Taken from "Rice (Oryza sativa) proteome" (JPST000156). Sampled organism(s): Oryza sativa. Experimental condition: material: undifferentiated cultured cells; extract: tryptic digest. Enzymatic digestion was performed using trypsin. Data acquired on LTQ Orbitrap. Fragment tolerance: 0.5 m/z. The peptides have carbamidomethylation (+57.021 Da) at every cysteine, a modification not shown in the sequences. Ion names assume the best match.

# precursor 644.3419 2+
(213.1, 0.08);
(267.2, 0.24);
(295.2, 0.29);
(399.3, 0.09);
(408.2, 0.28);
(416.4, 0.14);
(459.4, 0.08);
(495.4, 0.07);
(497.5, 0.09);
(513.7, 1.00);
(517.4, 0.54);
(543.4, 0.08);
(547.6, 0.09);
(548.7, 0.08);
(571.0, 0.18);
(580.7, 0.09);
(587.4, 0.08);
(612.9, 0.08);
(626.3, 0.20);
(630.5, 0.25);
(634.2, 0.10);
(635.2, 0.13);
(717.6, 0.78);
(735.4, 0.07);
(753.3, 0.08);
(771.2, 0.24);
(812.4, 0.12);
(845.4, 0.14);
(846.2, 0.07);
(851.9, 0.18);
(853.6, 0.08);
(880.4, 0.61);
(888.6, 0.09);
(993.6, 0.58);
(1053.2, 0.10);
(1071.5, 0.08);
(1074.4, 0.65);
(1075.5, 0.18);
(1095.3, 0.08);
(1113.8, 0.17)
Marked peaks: 416.4: y(3) | 517.4: y(4) | 630.5: y(5) | 717.6: y(6) | 880.4: y(7) | 993.6: y(8) | 497.5: y(8)²⁺ | 295.2: b(2) | 408.2: b(3) | 771.2: b(6) | 1113.8: b(9) | 399.3: y(3)-NH3 | 753.3: b(6)-H2O | 267.2: a(2) | 543.4: a(4) | 635.2: precursor-H2O²⁺
Call: MYLYSLTLQR (secure, 99%)
Mods: none; Elemental formula: C59H94N14O16S; Calculated monoisotopic mass: 1286.6693 Da; Mass error: -0.0 ppm; Share of listed intensity explained: 54%; Bond coverage: 7 of 9; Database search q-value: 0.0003; Stretches of unproven order: M1-Y2, L8-Q9